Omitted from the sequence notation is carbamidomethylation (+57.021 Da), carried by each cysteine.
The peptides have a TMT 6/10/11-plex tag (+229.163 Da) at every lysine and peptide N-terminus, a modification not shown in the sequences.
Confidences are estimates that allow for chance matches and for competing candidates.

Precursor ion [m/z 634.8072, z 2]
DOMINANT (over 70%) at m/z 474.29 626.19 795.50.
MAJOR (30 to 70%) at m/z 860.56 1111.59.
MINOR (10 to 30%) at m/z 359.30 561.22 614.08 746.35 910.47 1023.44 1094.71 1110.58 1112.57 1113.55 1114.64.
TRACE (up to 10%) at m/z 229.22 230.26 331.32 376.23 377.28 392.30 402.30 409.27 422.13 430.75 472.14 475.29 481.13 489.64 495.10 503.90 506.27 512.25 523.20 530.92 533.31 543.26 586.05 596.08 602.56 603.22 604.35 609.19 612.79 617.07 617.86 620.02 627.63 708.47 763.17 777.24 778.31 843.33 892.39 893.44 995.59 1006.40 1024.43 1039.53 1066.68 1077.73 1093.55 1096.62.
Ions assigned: y2-NH3 = 229.22; a1 = 331.32; b1 = 359.30; y3-NH3 = 392.30; y3 = 409.27; b2 = 474.29; b2 M+1 = 475.29; y4-NH3 = 506.27; y4 = 523.20; a3 = 533.31; b3-H2O = 543.26; b3 = 561.22; a4 = 604.35; precursor-H2O++ = 626.19; y6 = 708.47; b5 = 746.35; y7 = 795.50; b6-NH3 = 843.33; b6 = 860.56; y8-H2O = 892.39; y8 = 910.47; a7 = 995.59; b7-NH3 = 1006.40; b7 = 1023.44; b7 M+1 = 1024.43; b8 = 1094.71
What it could be:
1) EDSANNYAR - confident
Mods: only the fixed ones | Elemental formula: C49[13C]4H82N15[15N]O20 | Theoretical neutral mass: 1267.5996 Da | Error: +0.2 ppm | Share of listed intensity explained: 69% | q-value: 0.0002 | Protein match: Tubulin alpha chain (PAPYR_3322, A0ABQ8UMB2) | Observed mass: 1267.600 Da

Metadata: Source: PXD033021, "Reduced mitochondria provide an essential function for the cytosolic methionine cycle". Sample: Paratrimastix pyriformis. The sample: material: cells; tmt channels: differential centrifugation subcellular fractions (LOPIT). The protease used was trypsin. Fragment spectra were generated by CID and measured on Orbitrap Fusion. Fragment tolerance: 0.5 m/z.